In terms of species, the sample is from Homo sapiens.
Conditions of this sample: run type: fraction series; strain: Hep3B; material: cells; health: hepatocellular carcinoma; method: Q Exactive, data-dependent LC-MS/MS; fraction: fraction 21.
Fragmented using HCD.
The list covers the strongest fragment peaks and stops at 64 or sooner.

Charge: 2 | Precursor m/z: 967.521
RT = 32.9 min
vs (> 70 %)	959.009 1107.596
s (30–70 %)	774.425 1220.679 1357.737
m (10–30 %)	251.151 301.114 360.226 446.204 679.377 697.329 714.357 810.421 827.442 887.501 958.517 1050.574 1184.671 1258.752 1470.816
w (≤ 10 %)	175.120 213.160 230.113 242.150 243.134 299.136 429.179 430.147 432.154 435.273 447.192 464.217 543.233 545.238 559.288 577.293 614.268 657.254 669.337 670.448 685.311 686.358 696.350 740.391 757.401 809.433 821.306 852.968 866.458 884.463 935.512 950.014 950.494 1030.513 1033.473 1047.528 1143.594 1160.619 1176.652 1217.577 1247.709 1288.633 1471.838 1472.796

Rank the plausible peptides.
1) QTSFLHLGYLPNQLFR 99%

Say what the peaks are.
- y9, 1107.60
- parent-17^2+, 959.01
- y10, 1220.68
- y11, 1357.74
- y6, 774.43
- parent-18^2+, 958.52
- y11^2+, 679.38
- b6-17, 697.33
- b6, 714.36
- b7-17, 810.42
- b7, 827.44
- b4-18, 446.20
- y12, 1470.82
- y8, 1050.57
- internal LH, 251.15
- y14^2+, 852.97
- b10, 1160.62
- b4-17, 447.19
- y1, 175.12
- b10-17, 1143.59
- b9, 1047.53
- b2, 230.11
- b5-18, 559.29
- b12^2+, 686.36
- b6-18, 696.35
- b3-18, 299.14
- b8-18, 866.46
- b8, 884.46
- y3, 435.27
- y6-17, 757.40
- b4, 464.22
- b5, 577.29
- internal QL, 242.15

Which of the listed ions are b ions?
b2, b4, b5, b6, b7, b8, b9, b10 and b12.

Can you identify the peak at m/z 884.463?
m/z 884.463 is identified as b8, representing the first 8 residues (QTSFLHLG), charge 1+.

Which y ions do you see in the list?
y1, y3, y6, y8, y9, y10, y11, y12 and y14.

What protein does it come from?
ATP-dependent RNA helicase DDX1 (DDX1, Q92499), residues 723 to 738.